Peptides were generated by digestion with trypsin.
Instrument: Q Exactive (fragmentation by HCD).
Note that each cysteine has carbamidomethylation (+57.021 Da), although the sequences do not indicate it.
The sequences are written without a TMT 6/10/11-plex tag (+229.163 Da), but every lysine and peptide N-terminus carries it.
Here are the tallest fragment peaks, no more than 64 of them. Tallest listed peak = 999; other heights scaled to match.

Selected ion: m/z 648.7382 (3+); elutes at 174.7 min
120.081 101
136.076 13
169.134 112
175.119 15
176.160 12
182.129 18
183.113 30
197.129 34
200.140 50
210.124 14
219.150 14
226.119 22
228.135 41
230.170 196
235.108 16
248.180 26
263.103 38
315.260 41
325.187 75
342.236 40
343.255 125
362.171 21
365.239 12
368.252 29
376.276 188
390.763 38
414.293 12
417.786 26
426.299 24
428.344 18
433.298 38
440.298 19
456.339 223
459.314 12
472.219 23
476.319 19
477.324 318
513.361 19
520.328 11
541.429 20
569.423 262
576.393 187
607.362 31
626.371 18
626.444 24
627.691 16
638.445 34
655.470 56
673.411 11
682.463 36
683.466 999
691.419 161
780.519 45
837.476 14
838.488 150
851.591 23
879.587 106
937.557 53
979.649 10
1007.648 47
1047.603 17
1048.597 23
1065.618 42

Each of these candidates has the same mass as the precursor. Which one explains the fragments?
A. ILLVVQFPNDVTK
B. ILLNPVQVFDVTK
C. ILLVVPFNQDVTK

B

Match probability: 0.99
Identified fragments:
120.08,immonium F
169.13,int PV-CO
197.13,int PV
200.14,int LN-CO
228.14,int LN
230.17,intact tag
235.11,int FD-CO
263.10,int FD
315.26,a1
325.19,int LNP
343.26,b1
362.17,int VFD
376.28,y1
428.34,a2
456.34,b2
459.31,y2-H2O
477.32,y2
541.43,a3
569.42,b3
576.39,y3
655.47,a4
673.41,y4-H2O
683.47,b4
691.42,y4
780.52,b5
838.49,y5
851.59,a6
879.59,b6
937.56,y6
979.65,a7
1007.65,b7
1047.60,y7-H2O
1048.60,y7-NH3
1065.62,y7